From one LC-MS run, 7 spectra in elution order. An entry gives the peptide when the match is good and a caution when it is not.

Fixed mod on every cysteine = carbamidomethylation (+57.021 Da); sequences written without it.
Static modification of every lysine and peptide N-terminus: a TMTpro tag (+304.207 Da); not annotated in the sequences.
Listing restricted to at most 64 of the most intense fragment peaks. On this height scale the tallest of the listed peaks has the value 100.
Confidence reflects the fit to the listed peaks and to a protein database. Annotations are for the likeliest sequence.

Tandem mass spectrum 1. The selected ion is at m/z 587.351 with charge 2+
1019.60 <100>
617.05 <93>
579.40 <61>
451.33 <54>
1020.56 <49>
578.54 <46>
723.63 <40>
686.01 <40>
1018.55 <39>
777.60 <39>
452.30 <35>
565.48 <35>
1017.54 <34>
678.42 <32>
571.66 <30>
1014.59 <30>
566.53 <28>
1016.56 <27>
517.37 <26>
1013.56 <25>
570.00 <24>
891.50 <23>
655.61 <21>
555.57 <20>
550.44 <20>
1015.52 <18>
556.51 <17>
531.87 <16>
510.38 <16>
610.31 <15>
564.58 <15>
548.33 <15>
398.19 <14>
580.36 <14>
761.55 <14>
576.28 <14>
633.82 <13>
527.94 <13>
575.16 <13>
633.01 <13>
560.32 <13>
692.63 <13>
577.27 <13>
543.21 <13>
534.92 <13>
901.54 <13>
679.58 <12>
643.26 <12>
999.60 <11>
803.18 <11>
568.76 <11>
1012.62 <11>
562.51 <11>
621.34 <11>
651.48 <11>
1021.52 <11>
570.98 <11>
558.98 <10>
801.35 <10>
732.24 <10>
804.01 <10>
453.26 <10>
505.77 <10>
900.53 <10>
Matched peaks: precursor-H2O²⁺ (578.54); b5 (900.53); b6 (999.60)
Peptide matches:
1) FYATLVR 0.60

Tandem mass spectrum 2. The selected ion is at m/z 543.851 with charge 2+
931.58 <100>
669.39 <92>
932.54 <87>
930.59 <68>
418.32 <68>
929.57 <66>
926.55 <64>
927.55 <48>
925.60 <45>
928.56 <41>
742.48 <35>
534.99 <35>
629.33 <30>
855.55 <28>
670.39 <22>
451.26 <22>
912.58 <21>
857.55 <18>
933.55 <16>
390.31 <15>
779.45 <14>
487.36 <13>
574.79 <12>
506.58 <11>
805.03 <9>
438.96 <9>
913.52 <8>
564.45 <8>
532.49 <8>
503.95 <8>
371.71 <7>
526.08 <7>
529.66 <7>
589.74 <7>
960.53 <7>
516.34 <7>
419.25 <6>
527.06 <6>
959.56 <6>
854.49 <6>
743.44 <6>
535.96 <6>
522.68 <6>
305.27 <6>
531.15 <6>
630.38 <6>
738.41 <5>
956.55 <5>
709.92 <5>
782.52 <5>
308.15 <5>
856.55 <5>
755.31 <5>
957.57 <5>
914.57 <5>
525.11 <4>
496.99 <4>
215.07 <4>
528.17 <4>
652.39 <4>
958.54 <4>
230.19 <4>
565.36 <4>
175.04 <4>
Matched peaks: y1 (175.04); y2-NH3 (215.07); a1 (390.31); b1 (418.32); b1 iso1 (419.25); a2 (487.36); precursor-H2O²⁺ (534.99); b3 (629.33); b3 iso1 (630.38); y6-NH3 (652.39); y6 (669.39); y6 iso1 (670.39); b4 (742.48); b4 iso1 (743.44); b5 (855.55); b5 iso1 (856.55); b6 (912.58); b6 iso1 (913.52)
Peptide matches:
1) LPNLLGR 0.65

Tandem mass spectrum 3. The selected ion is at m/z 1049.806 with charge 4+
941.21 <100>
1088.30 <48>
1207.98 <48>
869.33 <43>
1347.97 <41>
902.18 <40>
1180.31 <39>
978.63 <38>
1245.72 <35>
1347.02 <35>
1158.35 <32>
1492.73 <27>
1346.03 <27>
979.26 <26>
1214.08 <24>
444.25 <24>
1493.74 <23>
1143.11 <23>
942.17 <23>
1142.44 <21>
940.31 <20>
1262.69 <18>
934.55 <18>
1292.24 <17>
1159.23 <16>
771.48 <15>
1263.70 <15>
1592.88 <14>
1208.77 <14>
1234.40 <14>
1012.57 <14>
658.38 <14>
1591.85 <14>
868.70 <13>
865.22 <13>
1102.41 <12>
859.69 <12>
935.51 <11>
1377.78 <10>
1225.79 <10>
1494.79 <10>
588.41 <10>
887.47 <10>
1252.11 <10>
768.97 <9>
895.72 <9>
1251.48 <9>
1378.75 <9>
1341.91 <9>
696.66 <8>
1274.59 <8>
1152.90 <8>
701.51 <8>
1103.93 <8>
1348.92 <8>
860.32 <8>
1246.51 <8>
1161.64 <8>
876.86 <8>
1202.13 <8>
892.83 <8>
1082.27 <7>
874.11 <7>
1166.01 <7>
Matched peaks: no ion series assigned
Peptide matches: no peptide assigned

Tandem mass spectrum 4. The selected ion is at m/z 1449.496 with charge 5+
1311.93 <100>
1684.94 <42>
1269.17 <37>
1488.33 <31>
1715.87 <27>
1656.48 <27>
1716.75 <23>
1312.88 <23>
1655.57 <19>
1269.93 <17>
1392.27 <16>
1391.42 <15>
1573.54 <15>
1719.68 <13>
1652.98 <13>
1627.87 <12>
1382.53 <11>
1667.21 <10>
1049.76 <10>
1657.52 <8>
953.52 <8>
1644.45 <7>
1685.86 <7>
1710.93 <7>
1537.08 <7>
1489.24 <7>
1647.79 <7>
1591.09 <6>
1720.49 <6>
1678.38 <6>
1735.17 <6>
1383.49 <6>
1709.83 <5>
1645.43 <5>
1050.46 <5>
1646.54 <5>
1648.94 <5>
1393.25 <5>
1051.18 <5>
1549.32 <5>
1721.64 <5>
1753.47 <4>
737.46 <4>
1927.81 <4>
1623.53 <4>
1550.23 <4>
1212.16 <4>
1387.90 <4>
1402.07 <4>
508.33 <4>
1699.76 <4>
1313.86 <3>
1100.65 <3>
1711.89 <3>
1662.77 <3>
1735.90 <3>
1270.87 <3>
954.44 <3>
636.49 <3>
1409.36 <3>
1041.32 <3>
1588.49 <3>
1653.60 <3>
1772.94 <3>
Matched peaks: no ion series assigned
Peptide matches: unidentified

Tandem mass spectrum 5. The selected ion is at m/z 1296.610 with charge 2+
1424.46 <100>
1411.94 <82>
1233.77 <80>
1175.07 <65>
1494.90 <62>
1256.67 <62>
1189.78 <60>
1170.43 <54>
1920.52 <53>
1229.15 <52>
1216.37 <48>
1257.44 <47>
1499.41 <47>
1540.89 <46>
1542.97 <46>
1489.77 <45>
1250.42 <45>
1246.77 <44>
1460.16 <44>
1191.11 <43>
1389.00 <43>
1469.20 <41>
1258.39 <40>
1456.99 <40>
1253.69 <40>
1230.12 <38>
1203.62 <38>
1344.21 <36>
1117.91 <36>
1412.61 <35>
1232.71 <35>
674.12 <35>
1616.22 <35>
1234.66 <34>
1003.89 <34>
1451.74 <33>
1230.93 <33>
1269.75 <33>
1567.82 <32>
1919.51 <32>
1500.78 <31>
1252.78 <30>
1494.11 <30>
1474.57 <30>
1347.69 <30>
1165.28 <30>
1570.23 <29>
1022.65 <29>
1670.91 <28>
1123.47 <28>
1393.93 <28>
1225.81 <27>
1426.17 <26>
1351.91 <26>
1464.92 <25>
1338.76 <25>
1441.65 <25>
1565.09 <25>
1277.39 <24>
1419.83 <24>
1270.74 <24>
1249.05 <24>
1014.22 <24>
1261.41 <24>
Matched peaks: no ion series assigned
Peptide matches: no confident match

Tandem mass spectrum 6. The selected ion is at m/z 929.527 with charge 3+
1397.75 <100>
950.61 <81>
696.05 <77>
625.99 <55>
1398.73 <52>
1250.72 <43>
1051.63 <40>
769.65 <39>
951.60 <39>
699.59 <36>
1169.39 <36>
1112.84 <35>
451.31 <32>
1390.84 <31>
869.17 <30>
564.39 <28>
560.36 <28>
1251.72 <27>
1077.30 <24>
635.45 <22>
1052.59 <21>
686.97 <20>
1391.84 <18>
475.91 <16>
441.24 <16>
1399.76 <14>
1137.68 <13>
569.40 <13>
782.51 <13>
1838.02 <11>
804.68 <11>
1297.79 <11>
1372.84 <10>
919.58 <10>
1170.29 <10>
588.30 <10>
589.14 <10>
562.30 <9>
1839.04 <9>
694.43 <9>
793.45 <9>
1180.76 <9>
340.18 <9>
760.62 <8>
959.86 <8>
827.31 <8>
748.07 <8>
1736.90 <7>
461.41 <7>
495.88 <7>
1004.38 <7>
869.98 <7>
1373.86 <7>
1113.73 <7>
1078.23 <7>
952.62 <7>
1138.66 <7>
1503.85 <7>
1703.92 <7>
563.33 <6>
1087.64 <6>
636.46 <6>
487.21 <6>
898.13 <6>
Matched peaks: no ion series assigned
Peptide matches: none found

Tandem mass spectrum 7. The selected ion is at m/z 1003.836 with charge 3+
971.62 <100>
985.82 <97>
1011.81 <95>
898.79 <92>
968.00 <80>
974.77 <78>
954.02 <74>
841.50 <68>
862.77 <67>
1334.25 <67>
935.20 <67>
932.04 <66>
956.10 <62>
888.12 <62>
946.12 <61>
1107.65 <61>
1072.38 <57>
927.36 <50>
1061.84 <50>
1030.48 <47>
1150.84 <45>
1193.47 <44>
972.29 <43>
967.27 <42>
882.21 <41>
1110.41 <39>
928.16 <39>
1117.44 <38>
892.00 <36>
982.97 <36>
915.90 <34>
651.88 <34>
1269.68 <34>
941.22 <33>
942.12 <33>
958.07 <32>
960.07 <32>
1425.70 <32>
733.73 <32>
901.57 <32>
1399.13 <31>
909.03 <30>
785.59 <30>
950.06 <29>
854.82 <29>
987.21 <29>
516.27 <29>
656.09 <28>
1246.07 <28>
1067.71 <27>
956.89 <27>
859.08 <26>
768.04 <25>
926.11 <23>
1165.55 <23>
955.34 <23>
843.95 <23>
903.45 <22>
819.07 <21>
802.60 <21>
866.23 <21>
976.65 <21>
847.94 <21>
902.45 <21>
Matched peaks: no ion series assigned
Peptide matches: unknown

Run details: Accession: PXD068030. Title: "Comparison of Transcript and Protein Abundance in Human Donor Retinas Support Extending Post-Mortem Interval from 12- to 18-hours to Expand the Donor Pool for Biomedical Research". The biological material was derived from Homo sapiens. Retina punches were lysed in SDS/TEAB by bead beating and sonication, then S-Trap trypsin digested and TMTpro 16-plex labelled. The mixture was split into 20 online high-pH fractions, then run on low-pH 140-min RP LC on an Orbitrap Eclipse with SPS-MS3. Protease for the digest: trypsin. Measured on Orbitrap Eclipse (CID). Expect fragment mass errors of up to 0.5 m/z.